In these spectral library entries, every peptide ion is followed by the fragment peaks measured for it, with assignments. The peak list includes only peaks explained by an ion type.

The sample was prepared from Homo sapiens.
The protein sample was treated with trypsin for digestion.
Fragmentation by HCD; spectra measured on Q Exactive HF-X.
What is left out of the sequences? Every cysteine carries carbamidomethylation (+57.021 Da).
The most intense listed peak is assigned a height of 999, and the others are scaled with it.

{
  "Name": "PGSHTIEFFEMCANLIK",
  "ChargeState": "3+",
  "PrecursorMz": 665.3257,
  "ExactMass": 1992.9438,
  "peak_mz": [110.072, 120.081, 129.103, 130.087, 133.044, 147.113, 186.088, 187.145, 215.140, 228.135, 240.614, 244.166, 249.124, 260.198, 277.119, 297.157, 299.173, 341.219, 346.119, 351.178, 361.678, 373.282, 379.174, 435.213, 459.204, 462.211, 480.221, 487.327, 558.364, 573.271, 575.296, 593.309, 704.342, 718.395, 722.350, 841.422, 849.437, 869.419, 960.467, 978.479, 1016.488, 1125.545, 1145.529],
  "h": [49, 999, 133, 81, 61, 168, 34, 73, 67, 29, 33, 35, 75, 77, 102, 29, 52, 41, 98, 35, 160, 40, 64, 122, 89, 116, 94, 62, 123, 32, 63, 60, 83, 233, 210, 33, 208, 201, 41, 147, 53, 48, 60],
  "ion": ["Imm-H", "Imm-F", "y1-H2O", "y1-NH3", "Imm-C(cam)", "y1", "internal-AN", "y3(2+)", "internal-TI", "internal-NL", "b5(2+)", "y4(2+)", "internal-EF-CO", "y2", "internal-EF", "b6(2+)", "internal-ANL", "internal-NLI", "internal-CAN", "a4", "b7(2+)", "y3", "b4", "b8(2+)", "internal-CANL", "b5-H2O", "b5", "y4", "y5", "b10(2+)", "b6-H2O", "b6", "b7-H2O", "y6", "b7", "a8", "y7", "b8", "y8-H2O", "y8", "b9", "y9", "b10"]
}
Reliability: almost certain, 99%

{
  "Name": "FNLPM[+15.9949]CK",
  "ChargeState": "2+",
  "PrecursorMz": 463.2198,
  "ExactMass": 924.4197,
  "peak_mz": [120.081, 129.103, 130.087, 133.044, 147.113, 200.140, 228.136, 234.125, 245.094, 262.120, 289.133, 307.144, 358.180, 375.203, 390.183, 405.128, 454.179, 487.235, 533.223, 551.234, 600.321, 664.319, 714.363, 761.336, 778.362],
  "h": [999, 168, 77, 22, 150, 76, 23, 121, 267, 616, 31, 231, 23, 21, 59, 34, 93, 267, 26, 518, 98, 113, 33, 52, 53],
  "ion": ["Imm-F", "y1-H2O", "y1-NH3", "Imm-C(cam)", "y1", "internal-NL-CO", "internal-NL", "a2", "b2-NH3", "b2", "y2-H2O", "y2", "b3-NH3", "b3", "y3-CH4SO", "internal-PM[+15.9949]C", "y3", "y4-CH4SO", "y4-H2O", "y4", "y5-CH4SO", "y5", "y6-CH4SO", "y6-NH3", "y6"]
}
Reliability: highly likely, 95%

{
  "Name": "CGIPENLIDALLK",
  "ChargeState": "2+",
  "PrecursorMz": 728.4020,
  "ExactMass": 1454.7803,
  "peak_mz": [129.103, 130.087, 133.044, 143.118, 147.113, 171.114, 190.065, 199.109, 201.124, 218.060, 227.104, 228.136, 229.119, 260.198, 303.149, 331.145, 341.147, 413.244, 444.321, 454.230, 554.824, 559.350, 563.332, 567.316, 672.435, 682.341, 785.523, 899.564, 1028.605, 1125.658],
  "h": [153, 82, 63, 85, 185, 54, 110, 144, 254, 999, 201, 40, 51, 115, 347, 691, 205, 51, 146, 156, 45, 168, 355, 74, 129, 79, 69, 186, 106, 640],
  "ion": ["y1-H2O", "y1-NH3", "a1", "internal-GI-CO", "y1", "internal-GI", "a2", "internal-PE-CO", "internal-ID-CO", "b2", "internal-PE", "internal-NL", "internal-ID", "y2", "a3", "b3", "internal-PEN", "internal-LIDA", "y4", "internal-IPEN", "y10-NH3(2+)", "y5", "y10(2+)", "internal-PENLI", "y6", "internal-PENLID", "y7", "y8", "y9", "y10"]
}
Reliability: almost certain, 99%

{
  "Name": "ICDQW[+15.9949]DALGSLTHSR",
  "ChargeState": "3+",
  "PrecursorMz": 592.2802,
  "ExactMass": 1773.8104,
  "peak_mz": [110.072, 133.043, 175.120, 246.128, 262.152, 274.122, 379.202, 389.149, 399.212, 404.124, 500.259, 517.209, 613.347, 700.376, 757.399, 870.484, 941.522, 1056.548, 1258.617],
  "h": [124, 77, 361, 96, 124, 184, 74, 110, 196, 151, 325, 74, 162, 209, 999, 305, 196, 249, 83],
  "ion": ["Imm-H", "Imm-C(cam)", "y1", "a2", "y2", "b2", "y7(2+)", "b3", "y3", "internal-CDQ", "y4", "b4", "y5", "y6", "y7", "y8", "y9", "y10", "y11"]
}
Reliability: highly likely, 90%

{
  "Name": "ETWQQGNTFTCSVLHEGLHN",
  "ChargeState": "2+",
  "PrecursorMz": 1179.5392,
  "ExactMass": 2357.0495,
  "peak_mz": [110.072, 159.092, 252.111, 257.125, 270.121, 315.146, 399.167, 416.192, 417.183, 437.216, 440.227, 443.205, 527.224, 545.237, 551.263, 569.269, 655.283, 673.293, 706.330, 712.315, 819.415, 898.908, 918.492, 927.401, 928.392, 945.414, 962.937, 1005.513, 1165.547, 1170.523, 1266.595, 1413.669, 1514.708, 1628.754, 1668.758, 1685.780, 1796.822],
  "h": [259, 999, 192, 162, 594, 627, 419, 201, 118, 95, 337, 105, 233, 198, 94, 285, 162, 132, 687, 94, 499, 131, 137, 100, 90, 118, 167, 222, 278, 98, 412, 288, 181, 107, 143, 403, 154],
  "ion": ["Imm-H", "Imm-W", "y2-H2O", "internal-QQ", "y2", "internal-WQ", "b3-H2O", "internal-TWQ", "b3", "internal-LHEG", "y4", "internal-WQQ", "b4-H2O", "b4", "y5-H2O", "y5", "b5-H2O", "b5", "y6", "b6-H2O", "y7", "y16-NH3(2+)", "y8", "b8-H2O", "b8-NH3", "b8", "y17-NH3(2+)", "y9", "y10", "precursor-H2O(2+)", "y11", "y12", "y13", "y14", "y15-NH3", "y15", "y16-NH3"]
}
Reliability: almost certain, 99%